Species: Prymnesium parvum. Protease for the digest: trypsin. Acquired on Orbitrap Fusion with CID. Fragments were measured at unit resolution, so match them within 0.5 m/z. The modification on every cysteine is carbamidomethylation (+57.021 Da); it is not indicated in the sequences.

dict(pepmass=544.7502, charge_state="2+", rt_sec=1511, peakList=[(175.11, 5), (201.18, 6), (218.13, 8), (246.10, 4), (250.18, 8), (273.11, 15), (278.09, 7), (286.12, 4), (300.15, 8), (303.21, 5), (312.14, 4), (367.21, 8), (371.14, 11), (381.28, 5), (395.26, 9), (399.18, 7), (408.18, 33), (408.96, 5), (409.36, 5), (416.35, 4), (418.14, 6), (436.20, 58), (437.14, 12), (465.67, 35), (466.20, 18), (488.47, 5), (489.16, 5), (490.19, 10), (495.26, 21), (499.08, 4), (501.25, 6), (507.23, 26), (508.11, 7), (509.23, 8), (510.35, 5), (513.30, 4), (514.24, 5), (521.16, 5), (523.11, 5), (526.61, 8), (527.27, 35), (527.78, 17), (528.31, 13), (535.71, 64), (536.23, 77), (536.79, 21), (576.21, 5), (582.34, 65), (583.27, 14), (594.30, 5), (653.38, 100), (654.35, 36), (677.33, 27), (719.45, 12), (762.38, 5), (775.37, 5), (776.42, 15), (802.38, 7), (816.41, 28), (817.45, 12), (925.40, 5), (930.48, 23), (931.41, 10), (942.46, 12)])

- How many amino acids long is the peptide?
  10 residues long.

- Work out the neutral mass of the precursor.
  Computed: 1087.486 Da. Method: (m/z − 1.00728) × 2.

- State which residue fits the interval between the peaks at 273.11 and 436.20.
  Gap 163.09: tyrosine (Y), residue mass 163.06.

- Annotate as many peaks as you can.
  218.13 is y2+, 381.28 is y3+, 495.26 is y4+, 582.34 is y5+, 653.38 is y6+, 816.41 is y7+, 930.48 is y8+, 465.67 is y8++, 509.23 is y9++, 273.11 is b3+, 436.20 is b4+, 507.23 is b5+, 594.30 is b6+, 942.46 is b9+, 201.18 is y2-NH3+, 418.14 is b4-H2O+, 489.16 is b5-H2O+, 490.19 is b5-NH3+, 576.21 is b6-H2O+, 925.40 is b9-NH3+, 408.18 is a4+, 536.23 is precursor-H2O++, 437.14 is b4+ M+1, 508.11 is b5+ M+1, 583.27 is y5+ M+1, 654.35 is y6+ M+1, 817.45 is y7+ M+1, 931.41 is y8+ M+1

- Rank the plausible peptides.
    ASNYASNYAK, almost certain, 99%

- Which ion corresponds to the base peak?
  The peak at m/z 653.38 belongs to y6+, i.e. the last 6 residues (ASNYAK), charge 1+.

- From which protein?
  PH domain-containing protein (AB1Y20_015106, A0AB34JZF2), residues 52 to 61.